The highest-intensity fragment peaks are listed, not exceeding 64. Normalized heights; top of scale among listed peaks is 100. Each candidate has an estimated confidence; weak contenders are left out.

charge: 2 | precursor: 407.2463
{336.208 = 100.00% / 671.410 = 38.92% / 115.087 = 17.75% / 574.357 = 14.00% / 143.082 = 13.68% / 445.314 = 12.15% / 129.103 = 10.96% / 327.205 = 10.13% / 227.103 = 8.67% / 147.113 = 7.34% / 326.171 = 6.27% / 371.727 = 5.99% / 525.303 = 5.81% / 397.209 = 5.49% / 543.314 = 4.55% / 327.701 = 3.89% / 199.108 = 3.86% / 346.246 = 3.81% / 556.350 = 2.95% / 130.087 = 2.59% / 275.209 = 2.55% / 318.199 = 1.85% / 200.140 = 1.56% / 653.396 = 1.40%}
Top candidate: AAPEVAKK
Posterior probability: 99%
Modified residues: none; Elemental formula: C36H64N10O11; Monoisotopic mass: 812.4756 Da; Backbone bonds with an ion: 7 of 7; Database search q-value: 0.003; Protein match: F420-non-reducing hydrogenase subunit alpha (vhuA, Q6LWL5); Location: 135-142; Neutral mass: 812.478 Da; Order not shown by the fragments: none
Peak annotations: 115.087: a2 | 129.103: y1-H2O | 130.087: y1-NH3 | 143.082: b2 | 147.113: y1 | 199.108: internal PE-CO | 200.140: internal AK | 227.103: internal PE | 275.209: y2 | 326.171: internal PEV | 327.205: y6-H2O^2+ | 336.208: y6^2+ | 346.246: y3 | 371.727: y7^2+ | 397.209: internal APEV | 445.314: y4 | 525.303: internal PEVAK | 556.350: y5-H2O | 574.357: y5 | 653.396: y6-H2O | 671.410: y6

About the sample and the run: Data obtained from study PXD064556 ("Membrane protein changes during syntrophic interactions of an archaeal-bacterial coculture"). Species in the dataset: Nitratidesulfovibrio vulgaris str. Hildenborough and Methanococcus maripaludis S2. Protein cleavage by trypsin. Run on Orbitrap Exploris 480, fragmented with HCD.